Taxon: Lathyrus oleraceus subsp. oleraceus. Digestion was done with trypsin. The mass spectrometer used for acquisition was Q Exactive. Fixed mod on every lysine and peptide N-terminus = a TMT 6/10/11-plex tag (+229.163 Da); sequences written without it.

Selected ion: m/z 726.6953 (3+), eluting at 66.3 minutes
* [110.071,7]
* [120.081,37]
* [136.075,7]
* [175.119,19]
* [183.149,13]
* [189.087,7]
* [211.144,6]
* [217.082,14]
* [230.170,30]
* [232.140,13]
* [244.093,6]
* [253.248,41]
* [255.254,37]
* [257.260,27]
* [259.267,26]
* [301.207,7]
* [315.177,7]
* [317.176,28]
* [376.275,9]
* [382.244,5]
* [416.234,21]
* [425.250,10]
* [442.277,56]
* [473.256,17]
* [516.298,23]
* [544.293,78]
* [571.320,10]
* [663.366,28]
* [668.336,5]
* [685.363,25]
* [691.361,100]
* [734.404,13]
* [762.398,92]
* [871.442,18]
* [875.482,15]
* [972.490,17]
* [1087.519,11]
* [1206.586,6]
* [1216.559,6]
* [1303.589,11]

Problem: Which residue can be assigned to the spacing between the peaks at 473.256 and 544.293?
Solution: Gap 71.037: alanine (A), residue mass 71.037.

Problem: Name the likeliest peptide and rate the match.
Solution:
1) ADGAFAISEDTWNEPIGR - 0.99

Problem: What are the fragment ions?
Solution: 120.081 imm. F | 175.119 y1 | 183.149 int PI-CO | 189.087 int SE-CO | 211.144 int PI | 217.082 int SE | 230.170 tag ion | 232.140 y2 | 244.093 int NE | 301.207 b1 | 416.234 b2 | 425.250 y4-NH3 | 442.277 y4 | 473.256 b3 | 516.298 a4 | 544.293 b4 | 571.320 y5 | 663.366 a5 | 668.336 y6-NH3 | 685.363 y6 | 691.361 b5 | 734.404 a6 | 762.398 b6 | 871.442 y7 | 875.482 b7 | 972.490 y8 | 1087.519 y9 | 1206.586 b10 | 1216.559 y10 | 1303.589 y11